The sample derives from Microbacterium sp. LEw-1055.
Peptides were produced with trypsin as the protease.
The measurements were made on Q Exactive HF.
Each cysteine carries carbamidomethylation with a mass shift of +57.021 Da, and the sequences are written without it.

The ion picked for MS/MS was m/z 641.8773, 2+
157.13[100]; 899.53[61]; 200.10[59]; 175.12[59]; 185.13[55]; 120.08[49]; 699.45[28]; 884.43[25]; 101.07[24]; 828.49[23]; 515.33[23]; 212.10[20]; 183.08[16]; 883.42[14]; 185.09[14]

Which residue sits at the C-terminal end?
Arginine, symbol R.

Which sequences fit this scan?
1. AIAQAEALVLGAR - 99%

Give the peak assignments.
157.13: a2
899.53: y9
200.10: AQ internal
175.12: y1
185.13: b2
699.45: y7
101.07: imm(Q)
828.49: y8
515.33: y5

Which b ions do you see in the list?
b2.